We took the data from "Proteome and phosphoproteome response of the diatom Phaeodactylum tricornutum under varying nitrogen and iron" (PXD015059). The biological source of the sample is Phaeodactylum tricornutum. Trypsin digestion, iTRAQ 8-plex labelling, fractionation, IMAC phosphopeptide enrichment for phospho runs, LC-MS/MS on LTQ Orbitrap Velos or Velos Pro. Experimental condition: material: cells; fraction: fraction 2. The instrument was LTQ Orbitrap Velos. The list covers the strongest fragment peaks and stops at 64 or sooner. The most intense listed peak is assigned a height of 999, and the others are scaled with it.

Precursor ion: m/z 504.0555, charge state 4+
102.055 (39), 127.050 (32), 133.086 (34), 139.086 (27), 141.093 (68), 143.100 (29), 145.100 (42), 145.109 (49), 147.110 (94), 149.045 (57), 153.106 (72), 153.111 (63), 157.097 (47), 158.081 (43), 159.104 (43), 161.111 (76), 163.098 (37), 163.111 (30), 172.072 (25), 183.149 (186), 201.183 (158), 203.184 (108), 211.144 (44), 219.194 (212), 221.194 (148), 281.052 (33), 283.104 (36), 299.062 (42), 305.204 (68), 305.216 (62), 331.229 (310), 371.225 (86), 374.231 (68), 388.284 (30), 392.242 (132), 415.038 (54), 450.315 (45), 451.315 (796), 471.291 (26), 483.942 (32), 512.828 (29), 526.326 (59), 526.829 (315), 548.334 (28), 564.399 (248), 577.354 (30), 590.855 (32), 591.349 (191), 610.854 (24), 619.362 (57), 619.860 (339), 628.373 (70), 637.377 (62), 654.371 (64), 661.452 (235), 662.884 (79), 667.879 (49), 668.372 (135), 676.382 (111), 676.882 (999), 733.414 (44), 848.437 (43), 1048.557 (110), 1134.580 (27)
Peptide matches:
#1 [iTRAQ8plex]-SIDK[iTRAQ8plex]EGNPLK[iTRAQ8plex], almost certain, 99%
Theoretical neutral mass: 2012.2034 Da
Matched intensity: 61%
Backbone bonds with an ion: 7 of 9
Order taken from the database: I2-K4
Fragment annotation: {"immonium E": 102.06, "int(GN)": 172.07, "int(PL-CO)": 183.15, "int(PL)": 211.14, "intact tag": 305.22, "y3^2+": 331.23, "b1": 392.24, "y1": 451.32, "b4^2+": 526.83, "int(DK[iTRAQ8plex])": 548.33, "y2": 564.40, "b5^2+": 591.35, "b6-H2O^2+": 610.85, "int(K[iTRAQ8plex]EG)": 619.36, "b6^2+": 619.86, "y3": 661.45, "b7-H2O^2+": 667.88, "b7-NH3^2+": 668.37, "b7^2+": 676.88, "int(K[iTRAQ8plex]EGN)": 733.41}